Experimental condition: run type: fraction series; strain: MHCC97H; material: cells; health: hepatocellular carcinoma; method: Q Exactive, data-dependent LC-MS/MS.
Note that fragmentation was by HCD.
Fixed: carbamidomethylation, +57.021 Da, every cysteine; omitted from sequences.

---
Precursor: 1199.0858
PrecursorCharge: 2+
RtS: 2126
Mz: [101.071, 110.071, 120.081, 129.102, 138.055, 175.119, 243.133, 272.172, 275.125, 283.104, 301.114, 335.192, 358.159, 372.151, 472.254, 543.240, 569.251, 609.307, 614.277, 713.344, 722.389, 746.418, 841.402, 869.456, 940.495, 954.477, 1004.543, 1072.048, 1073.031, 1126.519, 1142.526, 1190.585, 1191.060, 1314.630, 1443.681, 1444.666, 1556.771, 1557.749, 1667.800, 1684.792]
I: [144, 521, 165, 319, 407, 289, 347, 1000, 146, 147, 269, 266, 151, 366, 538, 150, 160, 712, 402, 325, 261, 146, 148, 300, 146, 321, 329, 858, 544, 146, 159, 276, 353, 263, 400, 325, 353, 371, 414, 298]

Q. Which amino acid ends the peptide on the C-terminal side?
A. The residue is lysine (K).

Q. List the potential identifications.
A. LEDGQAVQLEDGTTAFIHHTSK (99%)

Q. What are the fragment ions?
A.
- 101.071: imm(Q)
- 110.071: imm(H)
- 120.081: imm(F)
- 129.102: y1-H2O
- 243.133: b2
- 275.125: int HH
- 301.114: int DGQ
- 335.192: y3
- 358.159: b3
- 372.151: int DGQA
- 472.254: y4
- 543.240: b5
- 609.307: y5
- 614.277: b6
- 713.344: b7
- 722.389: y6
- 841.402: b8
- 869.456: y7
- 940.495: y8
- 954.477: b9
- 1190.585: parent-NH3++
- 1314.630: y12
- 1443.681: y13
- 1556.771: y14
- 1667.800: y15-NH3

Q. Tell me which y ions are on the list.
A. y3, y4, y5, y6, y7, y8, y12, y13 and y14.